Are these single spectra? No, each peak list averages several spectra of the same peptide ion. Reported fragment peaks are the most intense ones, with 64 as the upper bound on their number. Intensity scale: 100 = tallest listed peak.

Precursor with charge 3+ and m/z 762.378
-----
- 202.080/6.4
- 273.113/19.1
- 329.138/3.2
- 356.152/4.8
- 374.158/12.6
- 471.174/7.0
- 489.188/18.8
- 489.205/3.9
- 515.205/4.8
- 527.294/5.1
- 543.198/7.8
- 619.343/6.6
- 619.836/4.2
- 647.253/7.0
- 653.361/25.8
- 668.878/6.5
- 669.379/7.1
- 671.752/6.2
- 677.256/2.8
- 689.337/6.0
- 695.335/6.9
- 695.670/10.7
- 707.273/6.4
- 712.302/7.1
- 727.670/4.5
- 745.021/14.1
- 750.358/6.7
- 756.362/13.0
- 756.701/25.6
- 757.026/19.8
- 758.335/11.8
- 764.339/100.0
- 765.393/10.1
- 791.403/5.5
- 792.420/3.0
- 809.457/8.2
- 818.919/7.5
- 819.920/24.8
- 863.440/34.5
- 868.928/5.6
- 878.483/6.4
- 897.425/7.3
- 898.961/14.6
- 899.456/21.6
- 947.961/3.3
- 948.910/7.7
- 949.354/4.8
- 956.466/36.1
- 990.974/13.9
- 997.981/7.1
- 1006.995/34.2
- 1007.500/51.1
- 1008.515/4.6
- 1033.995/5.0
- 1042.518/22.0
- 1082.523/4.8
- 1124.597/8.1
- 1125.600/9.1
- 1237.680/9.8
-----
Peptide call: SNATDASGNMVLSDIGVHLQQK
Match probability: 99%
Mods: none; Bond coverage: 12 of 21; Stretches of unproven order: S1-N2, N9-M10, S13-I15, G16-V17, H18-K22
Annotation:
-----
- 202.080/6.4 <b2>
- 273.113/19.1 <b3>
- 329.138/3.2 <?>
- 356.152/4.8 <b4-H2O>
- 374.158/12.6 <b4>
- 471.174/7.0 <b5-H2O>
- 489.188/18.8 <b5>
- 489.205/3.9 <?>
- 515.205/4.8 <?>
- 527.294/5.1 <?>
- 543.198/7.8 <b6-NH3>
- 619.343/6.6 <y11++>
- 619.836/4.2 <y11++ 13C>
- 647.253/7.0 <b7>
- 653.361/25.8 <y5>
- 668.878/6.5 <y12++>
- 669.379/7.1 <y12++ 13C>
- 671.752/6.2 <?>
- 677.256/2.8 <?>
- 689.337/6.0 <?>
- 695.335/6.9 <y20+++>
- 695.670/10.7 <y20+++ 13C>
- 707.273/6.4 <?>
- 712.302/7.1 <?>
- 727.670/4.5 <?>
- 745.021/14.1 <?>
- 750.358/6.7 <?>
- 756.362/13.0 <parent-H2O+++>
- 756.701/25.6 <parent-NH3+++>
- 757.026/19.8 <parent-NH3+++ 13C>
- 758.335/11.8 <?>
- 764.339/100.0 <?>
- 765.393/10.1 <?>
- 791.403/5.5 <y14++>
- 792.420/3.0 <y7-NH3>
- 809.457/8.2 <y7>
- 818.919/7.5 <?>
- 819.920/24.8 <y15++>
- 863.440/34.5 <y16++>
- 868.928/5.6 <?>
- 878.483/6.4 <?>
- 897.425/7.3 <?>
- 898.961/14.6 <y17++>
- 899.456/21.6 <y17++ 13C>
- 947.961/3.3 <y18-NH3++>
- 948.910/7.7 <?>
- 949.354/4.8 <b10>
- 956.466/36.1 <y18++>
- 990.974/13.9 <?>
- 997.981/7.1 <y19-H2O++>
- 1006.995/34.2 <y19++>
- 1007.500/51.1 <y19++ 13C>
- 1008.515/4.6 <?>
- 1033.995/5.0 <y20-NH3++>
- 1042.518/22.0 <y20++>
- 1082.523/4.8 <?>
- 1124.597/8.1 <y10>
- 1125.600/9.1 <y10 13C>
- 1237.680/9.8 <y11>
-----

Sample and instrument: In terms of species, the sample is from Zea mays. Fragmentation | CID.